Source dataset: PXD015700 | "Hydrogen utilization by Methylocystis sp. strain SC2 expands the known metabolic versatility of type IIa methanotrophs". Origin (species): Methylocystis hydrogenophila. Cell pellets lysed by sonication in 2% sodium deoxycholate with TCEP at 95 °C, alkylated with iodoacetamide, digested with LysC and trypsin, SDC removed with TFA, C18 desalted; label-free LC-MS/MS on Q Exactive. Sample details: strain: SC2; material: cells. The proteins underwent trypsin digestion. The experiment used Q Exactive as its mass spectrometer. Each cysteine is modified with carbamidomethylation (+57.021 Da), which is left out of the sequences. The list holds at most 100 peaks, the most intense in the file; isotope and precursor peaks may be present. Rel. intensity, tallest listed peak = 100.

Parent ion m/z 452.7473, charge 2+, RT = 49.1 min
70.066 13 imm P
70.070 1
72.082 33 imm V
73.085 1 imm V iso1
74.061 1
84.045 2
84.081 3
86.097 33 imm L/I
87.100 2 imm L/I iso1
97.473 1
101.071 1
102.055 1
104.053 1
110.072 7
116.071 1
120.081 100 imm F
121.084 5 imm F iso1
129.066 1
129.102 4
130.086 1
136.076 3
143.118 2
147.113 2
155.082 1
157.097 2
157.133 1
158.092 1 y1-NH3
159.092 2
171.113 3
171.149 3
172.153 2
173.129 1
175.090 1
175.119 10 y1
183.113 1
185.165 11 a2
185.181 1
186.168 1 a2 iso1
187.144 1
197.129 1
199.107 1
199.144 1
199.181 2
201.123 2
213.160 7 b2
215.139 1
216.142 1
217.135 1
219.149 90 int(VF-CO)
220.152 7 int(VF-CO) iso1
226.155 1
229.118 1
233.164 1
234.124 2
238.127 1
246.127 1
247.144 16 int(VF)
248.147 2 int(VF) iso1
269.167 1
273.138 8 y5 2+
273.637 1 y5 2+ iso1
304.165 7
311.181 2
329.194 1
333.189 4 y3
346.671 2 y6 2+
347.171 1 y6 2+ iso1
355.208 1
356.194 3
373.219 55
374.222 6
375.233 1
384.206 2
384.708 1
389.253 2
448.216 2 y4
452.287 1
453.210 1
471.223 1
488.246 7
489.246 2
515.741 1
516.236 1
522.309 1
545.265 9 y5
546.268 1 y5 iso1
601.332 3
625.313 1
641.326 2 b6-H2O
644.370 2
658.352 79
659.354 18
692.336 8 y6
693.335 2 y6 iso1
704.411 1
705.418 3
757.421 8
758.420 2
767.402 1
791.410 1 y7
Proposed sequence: LVFPDSAR [0.95]
Modifications: none
Chemical formula: C41H65N11O12
Explained intensity: 58%
Cleavages seen: 6 of 7
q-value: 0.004
Protein match: Transglutaminase family protein (F7D13_13615, A0ABX6EJQ6)
Location: 66-73
Measured neutral mass: 903.480 Da